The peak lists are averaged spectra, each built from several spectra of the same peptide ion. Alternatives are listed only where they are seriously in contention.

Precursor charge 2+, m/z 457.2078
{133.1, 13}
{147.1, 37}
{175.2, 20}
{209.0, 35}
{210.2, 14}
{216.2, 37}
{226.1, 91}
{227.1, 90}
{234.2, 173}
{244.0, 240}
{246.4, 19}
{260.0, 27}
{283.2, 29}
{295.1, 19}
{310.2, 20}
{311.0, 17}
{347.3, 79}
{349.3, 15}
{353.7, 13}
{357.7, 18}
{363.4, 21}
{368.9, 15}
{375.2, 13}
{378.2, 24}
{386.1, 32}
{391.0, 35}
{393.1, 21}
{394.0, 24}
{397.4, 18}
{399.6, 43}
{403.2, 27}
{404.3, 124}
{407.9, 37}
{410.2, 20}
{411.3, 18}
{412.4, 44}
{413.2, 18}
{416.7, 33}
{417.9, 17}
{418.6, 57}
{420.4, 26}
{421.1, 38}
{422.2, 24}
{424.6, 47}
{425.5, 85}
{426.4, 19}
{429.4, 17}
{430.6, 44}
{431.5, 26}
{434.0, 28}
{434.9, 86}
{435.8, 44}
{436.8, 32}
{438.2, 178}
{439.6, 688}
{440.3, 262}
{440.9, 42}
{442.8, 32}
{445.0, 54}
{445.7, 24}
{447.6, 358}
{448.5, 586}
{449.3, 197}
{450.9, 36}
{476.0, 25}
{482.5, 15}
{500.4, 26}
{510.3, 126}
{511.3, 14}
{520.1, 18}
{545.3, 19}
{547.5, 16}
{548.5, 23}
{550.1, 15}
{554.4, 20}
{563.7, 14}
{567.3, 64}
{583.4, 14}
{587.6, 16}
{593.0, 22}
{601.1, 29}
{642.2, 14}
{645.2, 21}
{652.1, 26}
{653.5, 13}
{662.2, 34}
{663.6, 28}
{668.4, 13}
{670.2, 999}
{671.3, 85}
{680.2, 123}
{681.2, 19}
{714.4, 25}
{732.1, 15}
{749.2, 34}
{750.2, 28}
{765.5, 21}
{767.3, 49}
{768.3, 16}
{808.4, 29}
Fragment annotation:
m/z 147.1: y1 +K
m/z 234.2: y2 +S
m/z 347.3: y3 +I
m/z 510.3: y4 +Y
m/z 670.2: y5 +C(+57.02)
m/z 244.0: b2 +DQ
m/z 404.3: b3 +C(+57.02)
m/z 567.3: b4 +Y
m/z 680.2: b5 +I
m/z 767.3: b6 +S
m/z 226.1: b2-18
m/z 386.1: b3-18
m/z 662.2: b5-18
m/z 749.2: b6-18
m/z 448.5: parent-18^2
m/z 511.3: y4 13C
m/z 671.3: y5 13C
m/z 681.2: b5 13C
m/z 768.3: b6 13C
Best hit: DQC(+57.02)YISK
Posterior probability: 99%
Runners-up: none found
Calculated monoisotopic mass: 912.4011 Da | Bond coverage: 5 of 6 | Taxon: Schizosaccharomyces pombe

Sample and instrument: Derived from Schizosaccharomyces pombe. Frag. method: CID. Fragment m/z values are accurate only to about 0.5.